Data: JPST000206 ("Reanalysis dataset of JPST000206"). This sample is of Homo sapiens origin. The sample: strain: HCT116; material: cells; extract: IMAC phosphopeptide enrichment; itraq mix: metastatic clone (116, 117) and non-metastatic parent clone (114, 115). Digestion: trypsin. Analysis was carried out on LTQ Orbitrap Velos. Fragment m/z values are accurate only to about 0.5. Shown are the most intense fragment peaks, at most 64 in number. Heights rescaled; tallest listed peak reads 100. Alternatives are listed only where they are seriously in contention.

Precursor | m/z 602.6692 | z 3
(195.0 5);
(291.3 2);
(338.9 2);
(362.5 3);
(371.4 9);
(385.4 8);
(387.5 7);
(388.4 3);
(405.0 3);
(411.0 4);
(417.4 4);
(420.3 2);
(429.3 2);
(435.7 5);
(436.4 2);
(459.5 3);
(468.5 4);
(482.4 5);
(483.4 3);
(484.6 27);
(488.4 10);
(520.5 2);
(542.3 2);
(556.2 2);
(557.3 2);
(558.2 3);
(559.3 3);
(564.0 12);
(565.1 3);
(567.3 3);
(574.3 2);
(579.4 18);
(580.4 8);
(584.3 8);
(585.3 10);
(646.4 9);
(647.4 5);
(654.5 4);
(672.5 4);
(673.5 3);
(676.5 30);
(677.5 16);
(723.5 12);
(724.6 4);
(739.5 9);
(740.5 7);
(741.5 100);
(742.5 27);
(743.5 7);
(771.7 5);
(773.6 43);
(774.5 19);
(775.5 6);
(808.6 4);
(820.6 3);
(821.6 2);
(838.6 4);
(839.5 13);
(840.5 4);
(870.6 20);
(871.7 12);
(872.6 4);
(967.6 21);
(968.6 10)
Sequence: [+144.1021]-K[+144.1021]APSS[+79.9663]PPPPPPPLR
Est. probability: 90%
Other possibilities: [+144.1021]-K[+144.1021]APS[+79.9663]SPPPPPPPLR [10%]
Molecular formula: C75[13C]6H133N20[15N]2O22P
Theoretical neutral mass: 1804.9844 Da
Precursor mass error: +0.7 ppm
Source protein: Protein Shroom2 (SHROOM2, Q13796)
Residues: 309-322
Order not shown by the fragments: P12-R14
What each peak is (top candidate):
| m/z | ion |
|---|---|
| 371.4 | b_5-H3PO4^2+ |
| 385.4 | y_3 |
| 417.4 | b_1 |
| 468.5 | b_7-H3PO4^2+ |
| 482.4 | y_4 |
| 484.6 | y_9^2+ |
| 488.4 | b_2 |
| 579.4 | y_5 |
| 580.4 | y_5 isotope |
| 585.3 | b_3 |
| 646.4 | y_13-H3PO4^2+ |
| 672.5 | b_4 |
| 676.5 | y_6 |
| 677.5 | y_6 isotope |
| 741.5 | b_5-H3PO4 |
| 742.5 | b_5-H3PO4 isotope |
| 773.6 | y_7 |
| 774.5 | y_7 isotope |
| 838.6 | b_6-H3PO4 |
| 839.5 | b_5 |
| 840.5 | b_5 isotope |
| 870.6 | y_8 |
| 871.7 | y_8 isotope |
| 967.6 | y_9 |
| 968.6 | y_9 isotope |